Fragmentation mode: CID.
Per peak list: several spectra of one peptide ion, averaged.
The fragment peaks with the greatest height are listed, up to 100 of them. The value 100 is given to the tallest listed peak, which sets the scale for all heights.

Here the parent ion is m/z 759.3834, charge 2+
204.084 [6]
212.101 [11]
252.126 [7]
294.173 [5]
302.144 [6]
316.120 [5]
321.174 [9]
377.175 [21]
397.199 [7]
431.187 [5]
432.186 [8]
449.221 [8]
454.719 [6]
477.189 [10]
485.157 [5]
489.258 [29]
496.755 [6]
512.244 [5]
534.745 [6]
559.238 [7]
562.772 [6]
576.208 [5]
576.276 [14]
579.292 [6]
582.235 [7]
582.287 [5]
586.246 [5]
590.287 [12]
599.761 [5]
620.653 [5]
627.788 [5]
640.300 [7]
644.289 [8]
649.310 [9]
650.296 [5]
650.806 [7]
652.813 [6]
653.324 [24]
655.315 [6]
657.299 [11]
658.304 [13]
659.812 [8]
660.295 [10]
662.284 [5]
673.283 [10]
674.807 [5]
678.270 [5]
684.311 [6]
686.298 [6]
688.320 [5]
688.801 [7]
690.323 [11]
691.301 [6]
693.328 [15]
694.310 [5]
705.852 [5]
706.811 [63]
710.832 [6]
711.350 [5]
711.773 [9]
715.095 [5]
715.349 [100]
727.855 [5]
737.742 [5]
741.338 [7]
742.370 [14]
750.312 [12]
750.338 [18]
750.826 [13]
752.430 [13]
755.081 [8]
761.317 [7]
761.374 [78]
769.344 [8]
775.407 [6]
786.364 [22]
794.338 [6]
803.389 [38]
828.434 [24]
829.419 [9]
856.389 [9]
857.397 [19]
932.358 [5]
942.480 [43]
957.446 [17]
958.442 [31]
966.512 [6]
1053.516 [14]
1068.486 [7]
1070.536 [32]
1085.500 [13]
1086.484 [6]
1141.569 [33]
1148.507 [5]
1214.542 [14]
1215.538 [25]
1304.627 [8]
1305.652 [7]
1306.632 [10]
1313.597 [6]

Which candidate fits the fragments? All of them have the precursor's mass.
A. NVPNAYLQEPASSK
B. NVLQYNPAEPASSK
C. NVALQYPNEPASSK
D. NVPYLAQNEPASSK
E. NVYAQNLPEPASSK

E

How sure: 0.99
Fragment assignments:
715.35  y7+
942.48  y9+
803.39  b7+
1141.57  y11+
1070.54  y10+
489.26  y5+
828.43  y8+
786.36  b7-NH3+
377.18  b3+
576.28  b5+
1053.52  y10-NH3+
690.32  b6+
673.28  b6-NH3+
321.17  y3+
1304.63  y12+
1305.65  y12+ M+1
559.24  b5-NH3+
652.81  y12++
562.77  y11-NH3++
775.41  a7+
431.19  b4-NH3+